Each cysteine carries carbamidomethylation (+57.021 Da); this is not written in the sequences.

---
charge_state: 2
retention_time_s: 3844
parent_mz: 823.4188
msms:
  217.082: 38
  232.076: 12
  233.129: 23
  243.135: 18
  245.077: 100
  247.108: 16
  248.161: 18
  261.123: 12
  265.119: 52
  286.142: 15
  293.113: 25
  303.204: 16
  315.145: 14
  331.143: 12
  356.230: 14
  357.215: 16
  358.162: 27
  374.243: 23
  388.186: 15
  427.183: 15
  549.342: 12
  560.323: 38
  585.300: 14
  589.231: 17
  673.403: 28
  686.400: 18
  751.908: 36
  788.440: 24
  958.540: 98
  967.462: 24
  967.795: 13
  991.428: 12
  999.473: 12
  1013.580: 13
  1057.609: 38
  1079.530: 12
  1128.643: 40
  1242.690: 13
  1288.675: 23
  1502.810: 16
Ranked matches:
#1 DELCAVGLDLWQVK, 0.99
Theoretical neutral mass: 1644.8181 Da
Error: +3.0 ppm
Observed mass: 1644.823 Da
Stretches of unproven order: D1-E2, G7-L8, Q12-K14
Labelled peaks: 217.082 is a2+, 232.076 is int(CA), 243.135 is int(EL), 245.077 is b2+, 286.142 is int(GLD), 315.145 is int(WQ), 331.143 is int(CAV), 356.230 is y3-H2O+, 357.215 is y3-NH3+, 358.162 is b3+, 374.243 is y3+, 560.323 is y4+, 589.231 is b5+, 673.403 is y5+, 788.440 is y6+, 958.540 is y8+, 1057.609 is y9+, 1128.643 is y10+, 1288.675 is y11+

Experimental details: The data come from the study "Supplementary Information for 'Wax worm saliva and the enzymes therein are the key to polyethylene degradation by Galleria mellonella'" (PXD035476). Organism: Galleria mellonella. Saliva diluted in Tris-Cl/NaCl/DTT/glycerol buffer; tryptic peptides separated on Easy-nLC 1000 with PepMap C18 (15 cm), 60 min gradient; Q Exactive HF, data-dependent top-15 HCD, positive mode; Sequest/Proteome Discoverer search. Enzyme used for proteolysis: trypsin. Tandem mass spectra were obtained on Q Exactive HF.